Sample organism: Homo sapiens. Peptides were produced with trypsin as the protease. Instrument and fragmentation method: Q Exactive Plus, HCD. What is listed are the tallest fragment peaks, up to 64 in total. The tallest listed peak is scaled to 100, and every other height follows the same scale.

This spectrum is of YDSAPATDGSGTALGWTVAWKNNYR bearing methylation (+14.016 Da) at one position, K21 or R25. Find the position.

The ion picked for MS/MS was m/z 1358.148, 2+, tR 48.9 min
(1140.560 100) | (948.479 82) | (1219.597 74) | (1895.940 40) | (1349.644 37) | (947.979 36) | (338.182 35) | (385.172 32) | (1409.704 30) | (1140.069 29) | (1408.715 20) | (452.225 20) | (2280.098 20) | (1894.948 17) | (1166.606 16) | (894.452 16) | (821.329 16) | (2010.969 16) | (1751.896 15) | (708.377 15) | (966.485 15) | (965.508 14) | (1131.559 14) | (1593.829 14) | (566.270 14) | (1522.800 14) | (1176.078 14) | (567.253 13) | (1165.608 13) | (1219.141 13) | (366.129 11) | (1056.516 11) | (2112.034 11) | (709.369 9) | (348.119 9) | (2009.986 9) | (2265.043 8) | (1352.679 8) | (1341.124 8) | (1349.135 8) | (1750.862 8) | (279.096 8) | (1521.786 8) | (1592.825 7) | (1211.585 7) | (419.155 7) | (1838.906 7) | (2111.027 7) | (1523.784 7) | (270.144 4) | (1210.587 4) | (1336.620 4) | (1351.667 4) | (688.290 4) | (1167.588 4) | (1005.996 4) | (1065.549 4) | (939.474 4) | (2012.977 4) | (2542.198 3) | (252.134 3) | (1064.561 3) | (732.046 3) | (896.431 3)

Site: K21. Peptide: YDSAPATDGSGTALGWTVAWK[Methyl]NNYR. Placement on K21 fits y2 at 338.182, y3 at 452.225 and y4 at 566.270; placement on R25 does not.

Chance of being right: 90%
Fragment annotation:
252.134 → internal PAT-18
270.144 → internal PAT
279.096 → b2
338.182 → y2
348.119 → b3-18
366.129 → b3
385.172 → internal PATD
419.155 → b4-18
452.225 → y3
566.270 → y4
688.290 → b7-18
708.377 → y5
821.329 → b8
894.452 → y6
939.474 → y17-17^2
947.979 → y17^2
948.479 → y7-17
1064.561 → y8
1131.559 → y21-17^2
1140.069 → y21^2
1165.608 → y9
1166.606 → y9 iso1
1210.587 → y23-17^2
1349.135 → p-18^2
1349.644 → p-17^2
1408.715 → y11
1521.786 → y12
1522.800 → y12 iso1
1592.825 → y13
1593.829 → y13 iso1
1894.948 → y17
2009.986 → y18
2111.027 → y19
2112.034 → y19 iso1